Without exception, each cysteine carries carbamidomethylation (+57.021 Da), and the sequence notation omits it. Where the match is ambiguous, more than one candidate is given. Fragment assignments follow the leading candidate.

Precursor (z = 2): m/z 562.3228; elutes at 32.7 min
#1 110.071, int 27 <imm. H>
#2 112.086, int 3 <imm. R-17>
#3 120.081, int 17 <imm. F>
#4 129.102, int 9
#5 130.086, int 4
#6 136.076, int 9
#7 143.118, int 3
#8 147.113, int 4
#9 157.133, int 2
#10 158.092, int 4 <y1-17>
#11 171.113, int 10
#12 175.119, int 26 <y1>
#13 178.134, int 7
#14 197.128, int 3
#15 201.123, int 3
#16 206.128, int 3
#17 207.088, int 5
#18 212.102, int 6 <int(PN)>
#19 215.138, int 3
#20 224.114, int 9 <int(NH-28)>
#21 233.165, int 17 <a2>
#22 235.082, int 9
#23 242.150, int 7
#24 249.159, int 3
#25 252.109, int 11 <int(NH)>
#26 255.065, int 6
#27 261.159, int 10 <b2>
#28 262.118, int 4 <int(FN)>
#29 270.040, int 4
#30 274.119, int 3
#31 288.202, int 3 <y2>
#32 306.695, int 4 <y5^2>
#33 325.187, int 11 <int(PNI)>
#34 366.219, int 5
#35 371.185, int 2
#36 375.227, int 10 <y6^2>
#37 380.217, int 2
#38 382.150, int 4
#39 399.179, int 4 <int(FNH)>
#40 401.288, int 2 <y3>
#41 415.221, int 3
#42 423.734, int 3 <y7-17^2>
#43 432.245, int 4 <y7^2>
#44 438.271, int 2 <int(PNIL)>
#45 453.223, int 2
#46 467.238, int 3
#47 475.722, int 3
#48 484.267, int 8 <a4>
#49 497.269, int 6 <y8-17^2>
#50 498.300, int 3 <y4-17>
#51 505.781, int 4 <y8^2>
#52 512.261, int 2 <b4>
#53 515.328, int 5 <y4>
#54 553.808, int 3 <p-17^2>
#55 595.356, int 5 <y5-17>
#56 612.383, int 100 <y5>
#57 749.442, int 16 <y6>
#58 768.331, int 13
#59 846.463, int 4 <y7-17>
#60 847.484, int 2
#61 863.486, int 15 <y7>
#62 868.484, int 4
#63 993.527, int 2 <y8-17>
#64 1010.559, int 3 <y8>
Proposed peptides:
* LFNHPNILR [99%]
Chemical formula: C52H82N16O12
Theoretical neutral mass: 1122.6298 Da
Precursor error: +1.1 ppm
Explained intensity: 72%
Cleavages seen: 8 of 8
Observed mass: 1122.631 Da
Order not fixed by the main ion series: none

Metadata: The sample: run type: standard. Fragmentation by HCD. These are synthetic peptides, not a digest.